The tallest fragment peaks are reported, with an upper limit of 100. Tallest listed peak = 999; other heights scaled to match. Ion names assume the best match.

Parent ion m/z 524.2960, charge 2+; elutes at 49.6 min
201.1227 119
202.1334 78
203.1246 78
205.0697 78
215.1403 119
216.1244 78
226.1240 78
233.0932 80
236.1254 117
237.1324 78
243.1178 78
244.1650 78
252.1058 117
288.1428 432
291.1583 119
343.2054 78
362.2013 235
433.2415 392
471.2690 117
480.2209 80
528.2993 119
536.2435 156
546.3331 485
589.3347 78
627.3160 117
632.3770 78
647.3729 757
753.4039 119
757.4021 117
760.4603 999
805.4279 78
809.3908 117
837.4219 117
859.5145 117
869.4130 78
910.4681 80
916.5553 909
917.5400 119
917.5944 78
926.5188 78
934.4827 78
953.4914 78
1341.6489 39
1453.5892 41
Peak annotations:
| m/z | ion |
|---|---|
| 362.2013 | y4 |
| 433.2415 | y5 |
| 546.3331 | y6 |
| 647.3729 | y7 |
| 760.4603 | y8 |
| 859.5145 | y9 |
| 916.5553 | y10 |
| 288.1428 | b3 |
| 215.1403 | internal LT |
Best hit: MGVLTLAAGSK
Assignment confidence: 99%
Chemical formula: C45H82N12O14S; Calculated mass: 1046.5794 Da; Error: -1.9 ppm; Share of listed intensity explained: 58%; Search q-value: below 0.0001

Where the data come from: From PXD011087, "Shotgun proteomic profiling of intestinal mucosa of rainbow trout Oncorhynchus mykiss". Organism: Oncorhynchus mykiss. The sample: material: posterior intestinal mucosa; treatment: Yersinia ruckeri biotype 2 (A7959-11) bath exposure; time: 3 days post exposure; extract: FASP tryptic digest. Cleavage enzyme: trypsin. Which instrument? TripleTOF 5600.